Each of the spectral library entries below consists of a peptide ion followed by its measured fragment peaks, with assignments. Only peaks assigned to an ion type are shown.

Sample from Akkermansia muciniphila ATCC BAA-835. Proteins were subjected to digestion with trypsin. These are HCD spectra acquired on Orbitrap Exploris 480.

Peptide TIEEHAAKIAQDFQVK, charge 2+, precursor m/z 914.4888
110.071 <35> (immonium H)
129.102 <29> (y1-18)
147.113 <22> (y1)
187.144 <63> (a2)
215.139 <35> (b2)
246.181 <37> (y2)
356.229 <15> (y3-18)
374.241 <23> (y3)
473.223 <17> (b4)
521.308 <88> (y4)
582.286 <44> (a5)
610.282 <69> (b5)
636.335 <34> (y5)
653.320 <15> (a6)
654.336 <20> (b12(2+))
678.374 <63> (y12(2+))
681.320 <100> (b6)
727.867 <20> (b13(2+))
734.379 <20> (y13-17(2+))
742.895 <39> (y13(2+))
752.358 <75> (b7)
764.396 <28> (y6)
791.896 <56> (b14(2+))
792.398 <67> (b14(2+) M+1)
807.415 <47> (y14(2+))
807.918 <60> (y14(2+) M+1)
835.430 <83> (y7)
880.456 <40> (b8)
905.484 <58> (precursor-18(2+))
905.979 <99> (precursor-18(2+) M+1)
948.513 <64> (y8)
975.523 <28> (b9-18)
993.540 <46> (b9)
1064.572 <27> (b10)
1076.610 <55> (y9)
1147.646 <96> (y10)
1192.626 <17> (b11)
1218.684 <72> (y11)
1307.653 <45> (b12)
1355.744 <28> (y12)
1454.729 <15> (b13)
1455.727 <16> (b13 M+1)
1582.777 <16> (b14)
Probability correct: 99%